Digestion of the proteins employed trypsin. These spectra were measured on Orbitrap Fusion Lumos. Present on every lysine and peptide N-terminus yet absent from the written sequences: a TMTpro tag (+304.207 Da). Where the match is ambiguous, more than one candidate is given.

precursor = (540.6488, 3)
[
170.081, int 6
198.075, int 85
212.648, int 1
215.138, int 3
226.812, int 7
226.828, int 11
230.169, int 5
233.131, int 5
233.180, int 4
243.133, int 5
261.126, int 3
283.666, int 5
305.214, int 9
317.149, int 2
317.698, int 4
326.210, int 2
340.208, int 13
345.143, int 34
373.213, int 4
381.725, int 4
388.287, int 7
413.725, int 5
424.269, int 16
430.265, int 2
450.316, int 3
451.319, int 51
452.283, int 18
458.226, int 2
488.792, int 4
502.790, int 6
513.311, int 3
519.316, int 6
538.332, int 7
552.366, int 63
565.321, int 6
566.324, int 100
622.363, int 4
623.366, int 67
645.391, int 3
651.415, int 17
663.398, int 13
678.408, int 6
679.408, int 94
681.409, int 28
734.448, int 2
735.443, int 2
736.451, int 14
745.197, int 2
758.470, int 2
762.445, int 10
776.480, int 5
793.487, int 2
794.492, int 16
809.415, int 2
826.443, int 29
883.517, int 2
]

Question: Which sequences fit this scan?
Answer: FNLM(+15.99)LETK
Posterior probability: 99%
Alternative assignments: n/a

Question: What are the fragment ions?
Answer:
566.324	b2
679.408	b3
552.366	y2
451.319	y1
826.443	b4
681.409	y3
452.283	b1
651.415	a3
794.492	y4
663.398	y3-H2O
762.445	b4-CH4SO
305.214	cleaved tag
538.332	a2
519.316	parent-CH4SO^3
233.131	internal-LM(+15.99)-CO
776.480	y4-H2O
243.133	internal-LE
261.126	internal-LM(+15.99)
215.138	internal-LE-CO
809.415	b4-NH3

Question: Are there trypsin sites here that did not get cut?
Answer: No.

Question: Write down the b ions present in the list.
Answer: b1, b2, b3 and b4.

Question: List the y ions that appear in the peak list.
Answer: y1, y2, y3 and y4.

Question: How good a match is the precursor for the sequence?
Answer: -0.2 ppm, based on a calculated m/z of 540.6489.